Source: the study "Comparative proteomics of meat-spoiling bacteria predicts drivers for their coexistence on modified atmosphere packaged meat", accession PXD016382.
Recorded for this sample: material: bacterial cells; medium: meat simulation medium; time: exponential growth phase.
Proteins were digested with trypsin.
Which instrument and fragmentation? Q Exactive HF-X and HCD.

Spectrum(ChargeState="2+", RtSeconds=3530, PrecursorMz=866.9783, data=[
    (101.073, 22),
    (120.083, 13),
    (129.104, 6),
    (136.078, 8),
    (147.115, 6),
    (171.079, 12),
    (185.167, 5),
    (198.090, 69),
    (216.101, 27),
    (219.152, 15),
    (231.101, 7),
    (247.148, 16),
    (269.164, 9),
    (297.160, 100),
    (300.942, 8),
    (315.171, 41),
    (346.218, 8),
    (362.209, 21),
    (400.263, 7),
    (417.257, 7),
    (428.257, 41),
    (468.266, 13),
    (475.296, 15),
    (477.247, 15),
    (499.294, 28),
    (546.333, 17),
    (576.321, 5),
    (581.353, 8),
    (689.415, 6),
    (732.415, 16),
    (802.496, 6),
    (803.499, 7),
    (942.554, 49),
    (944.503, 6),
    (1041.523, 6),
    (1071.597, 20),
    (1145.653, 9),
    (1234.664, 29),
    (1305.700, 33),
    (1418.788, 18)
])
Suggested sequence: [+57.0215]-ASVIAYEPIWAIGTGK (more likely than not, 75%); or something unlisted (less likely, 25%)
Precursor neutral mass: 1731.942 Da
Marked peaks: 297.16 -> b3-H2O, 198.09 -> b2-H2O, 942.55 -> y9, 428.26 -> b4, 315.17 -> b3, 1305.70 -> y12, 1234.66 -> y11, 499.29 -> b5, 216.10 -> b2, 101.07 -> a1, 362.21 -> y4, 1071.60 -> y10, 1418.79 -> y13, 546.33 -> y6, 732.42 -> y7, 475.30 -> y5, 468.27 -> PIWA internal, 136.08 -> immonium Y, 581.35 -> PIWAI internal, 400.26 -> a4, 147.12 -> y1, 129.10 -> y1-H2O